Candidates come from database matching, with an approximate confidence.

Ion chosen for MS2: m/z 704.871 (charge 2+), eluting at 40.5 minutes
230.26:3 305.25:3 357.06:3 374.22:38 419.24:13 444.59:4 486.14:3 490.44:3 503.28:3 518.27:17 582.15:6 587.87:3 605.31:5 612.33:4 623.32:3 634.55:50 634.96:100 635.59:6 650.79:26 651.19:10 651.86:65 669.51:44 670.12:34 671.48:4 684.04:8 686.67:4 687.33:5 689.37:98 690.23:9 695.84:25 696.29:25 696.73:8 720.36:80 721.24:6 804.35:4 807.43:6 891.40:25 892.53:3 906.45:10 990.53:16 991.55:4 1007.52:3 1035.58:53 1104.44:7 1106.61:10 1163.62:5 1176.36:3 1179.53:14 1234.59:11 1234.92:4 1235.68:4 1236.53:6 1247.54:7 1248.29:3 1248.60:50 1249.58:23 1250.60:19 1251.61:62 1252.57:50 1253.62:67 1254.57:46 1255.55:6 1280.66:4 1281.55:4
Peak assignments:
- y4, 374.22
- y5 +E, 503.28
- y7 +SV, 689.37
- y8 +D, 804.35
- y9 +S, 891.40
- y10 +V, 990.53
- b1 +[+304.2071]-N, 419.24
- b2 +V, 518.27
- b3 +S, 605.31
- b4 +D, 720.36
- b5 +S, 807.43
- b6 +V, 906.45
- b7 +E, 1035.58
- b8 +A, 1106.61
- b9 +G, 1163.62
- b10 +A, 1234.59
- y5-NH3, 486.14
- a2, 490.44
- a7, 1007.52
- parent-H2O^2+, 695.84
- y7 iso1, 690.23
- b4 iso1, 721.24
- y9 iso1, 892.53
- y10 iso1, 991.55
Candidates:
1) [+304.2071]-NVSDSVEAGAR (99%)
Modified residues: a TMTpro tag on the N-terminus
Chemical formula: C51[13C]7H98N16[15N]2O22
Theoretical neutral mass: 1407.7279 Da
Explained intensity: 36%
Bonds covered: 10 of 10
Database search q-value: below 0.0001
Protein: 2-dehydro-3-deoxy-phosphogluconate aldolase (KY5_2357, A0A291Q7A1)
Protein positions: 76-86
Protein's organism: Streptomyces formicae
Observed mass: 1407.727 Da

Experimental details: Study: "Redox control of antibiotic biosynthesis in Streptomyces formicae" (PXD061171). The sample comes from Streptomyces formicae. Recorded for this sample: material: whole-cell biomass; medium: SFM agar; time: 5 days growth. Enzyme: trypsin. Instrument: Orbitrap Eclipse; fragmentation: CID. Fragment tolerance: 0.5 m/z.